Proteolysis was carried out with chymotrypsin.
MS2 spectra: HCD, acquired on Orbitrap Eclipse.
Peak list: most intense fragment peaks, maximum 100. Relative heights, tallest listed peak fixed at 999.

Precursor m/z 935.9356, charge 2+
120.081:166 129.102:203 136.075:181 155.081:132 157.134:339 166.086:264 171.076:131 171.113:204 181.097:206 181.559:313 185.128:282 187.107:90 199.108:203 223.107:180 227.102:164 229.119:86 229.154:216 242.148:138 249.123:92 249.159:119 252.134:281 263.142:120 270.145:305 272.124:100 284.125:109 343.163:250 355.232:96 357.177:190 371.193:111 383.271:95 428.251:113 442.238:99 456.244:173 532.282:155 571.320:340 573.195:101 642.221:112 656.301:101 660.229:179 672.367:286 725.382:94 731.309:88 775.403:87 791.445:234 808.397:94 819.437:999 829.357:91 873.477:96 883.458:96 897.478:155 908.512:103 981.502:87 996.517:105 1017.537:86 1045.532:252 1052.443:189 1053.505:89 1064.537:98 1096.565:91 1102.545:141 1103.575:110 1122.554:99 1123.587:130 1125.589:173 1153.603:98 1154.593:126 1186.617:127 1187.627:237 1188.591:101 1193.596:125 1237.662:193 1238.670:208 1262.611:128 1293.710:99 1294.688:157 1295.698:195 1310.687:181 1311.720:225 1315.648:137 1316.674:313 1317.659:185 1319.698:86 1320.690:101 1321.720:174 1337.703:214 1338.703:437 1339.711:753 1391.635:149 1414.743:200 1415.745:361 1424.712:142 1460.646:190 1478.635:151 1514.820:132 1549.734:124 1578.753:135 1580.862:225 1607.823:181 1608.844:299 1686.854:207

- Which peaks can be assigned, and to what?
  120.081 -> imm F; 166.086 -> y1; 223.107 -> y2; 571.320 -> b5; 672.367 -> b6; 731.309 -> b13-NH3^2+; 791.445 -> a7; 819.437 -> b7; 1017.537 -> a9; 1045.532 -> b9; 1052.443 -> y10; 1102.545 -> b10; 1391.635 -> b12; 1460.646 -> b13-H2O

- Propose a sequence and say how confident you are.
  1. DSRLVTFPEGC(cam)ESVAGF - 99%